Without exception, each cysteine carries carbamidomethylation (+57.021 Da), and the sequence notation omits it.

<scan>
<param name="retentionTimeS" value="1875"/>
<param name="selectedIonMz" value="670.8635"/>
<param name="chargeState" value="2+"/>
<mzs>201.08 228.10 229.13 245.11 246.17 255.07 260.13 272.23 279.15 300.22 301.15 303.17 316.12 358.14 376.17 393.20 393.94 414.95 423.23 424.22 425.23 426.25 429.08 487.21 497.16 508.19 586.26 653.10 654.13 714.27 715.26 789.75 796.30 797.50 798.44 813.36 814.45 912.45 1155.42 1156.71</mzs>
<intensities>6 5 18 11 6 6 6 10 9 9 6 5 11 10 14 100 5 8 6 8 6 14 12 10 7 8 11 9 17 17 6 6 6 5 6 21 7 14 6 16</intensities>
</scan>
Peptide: LDEAVVQVSQPR (50%); or IDEAVVQVSQPR (50%)
I/L variants: identical fragment masses.
Precursor neutral mass: 1339.712 Da
Peak identities (best match): 201.08: a2, 229.13: b2, 255.07: y2-NH3, 272.23: y2, 358.14: b3, 429.08: b4, 487.21: y4, 586.26: y5, 714.27: y6, 715.26: y6 iso1, 796.30: y7-NH3, 813.36: y7, 814.45: y7 iso1, 912.45: y8

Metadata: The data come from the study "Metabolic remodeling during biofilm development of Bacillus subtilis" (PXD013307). The sample was prepared from Bacillus subtilis subsp. subtilis NCIB 3610 = ATCC 6051 = DSM 10. Digestion: trypsin. Fragmentation = HCD. Fragment tolerance: 0.5 m/z.